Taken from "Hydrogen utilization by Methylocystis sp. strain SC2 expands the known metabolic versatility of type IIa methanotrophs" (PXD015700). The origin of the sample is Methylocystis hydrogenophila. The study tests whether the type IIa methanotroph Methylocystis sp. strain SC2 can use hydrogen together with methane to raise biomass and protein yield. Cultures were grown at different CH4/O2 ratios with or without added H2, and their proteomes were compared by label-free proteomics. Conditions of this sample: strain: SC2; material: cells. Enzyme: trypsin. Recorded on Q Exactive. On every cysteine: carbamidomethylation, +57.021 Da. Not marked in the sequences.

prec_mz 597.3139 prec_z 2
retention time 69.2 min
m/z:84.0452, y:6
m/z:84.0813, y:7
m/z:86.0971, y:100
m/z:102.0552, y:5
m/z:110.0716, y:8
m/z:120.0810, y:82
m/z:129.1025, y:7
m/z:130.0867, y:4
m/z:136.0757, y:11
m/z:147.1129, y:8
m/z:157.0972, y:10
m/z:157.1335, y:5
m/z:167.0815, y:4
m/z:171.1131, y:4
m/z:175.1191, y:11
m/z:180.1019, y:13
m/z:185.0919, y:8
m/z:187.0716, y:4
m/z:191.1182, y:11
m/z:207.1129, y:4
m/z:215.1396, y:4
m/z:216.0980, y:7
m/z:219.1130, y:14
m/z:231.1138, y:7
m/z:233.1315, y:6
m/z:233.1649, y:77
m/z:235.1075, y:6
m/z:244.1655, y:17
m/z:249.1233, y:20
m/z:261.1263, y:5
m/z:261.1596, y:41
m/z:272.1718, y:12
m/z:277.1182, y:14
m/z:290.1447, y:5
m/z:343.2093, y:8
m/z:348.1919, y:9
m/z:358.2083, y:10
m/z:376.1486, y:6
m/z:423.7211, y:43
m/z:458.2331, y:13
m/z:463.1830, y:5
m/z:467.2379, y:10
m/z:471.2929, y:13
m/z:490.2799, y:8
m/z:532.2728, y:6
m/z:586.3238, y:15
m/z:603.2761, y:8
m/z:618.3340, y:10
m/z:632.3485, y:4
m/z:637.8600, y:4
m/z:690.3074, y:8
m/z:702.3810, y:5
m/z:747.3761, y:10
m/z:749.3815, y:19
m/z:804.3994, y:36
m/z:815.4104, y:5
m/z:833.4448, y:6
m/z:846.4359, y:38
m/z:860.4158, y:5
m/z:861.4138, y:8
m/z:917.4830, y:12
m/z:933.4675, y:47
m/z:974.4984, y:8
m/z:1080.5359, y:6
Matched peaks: y1 +K = 147.1129, y2 +P = 244.1655, y3 +N = 358.2083, y4 +L = 471.2929, y5 +D = 586.3238, y6 +Y = 749.3815, y7 +P = 846.4359, y7²⁺ = 423.7211, y8 +S = 933.4675, y8²⁺ = 467.2379, y9 +F = 1080.5359, b2 +LF = 261.1596, b3 +S = 348.1919, y1-H2O = 129.1025, y1-NH3 = 130.0867, y8-H2O²⁺ = 458.2331, a2 = 233.1649, int(SP-CO) = 157.0972, int(SP-H2O) = 167.0815, int(SP) = 185.0919, int(FS-CO) = 207.1129, int(FS) = 235.1075, int(PYD) = 376.1486, int(SPYD) = 463.1830, int(PYDLN) = 603.2761, K-NH3 immonium = 84.0813, L/I immonium = 86.0971, F immonium = 120.0810, Y immonium = 136.0757
Top hit: LFSPYDLNPK (0.99)
PTMs: none | Chemical formula: C57H84N12O16 | Monoisotopic mass: 1192.6128 Da | Bond coverage: 9 of 9 | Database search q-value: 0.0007 | Neutral mass: 1192.613 Da | Order not fixed by the main ion series: none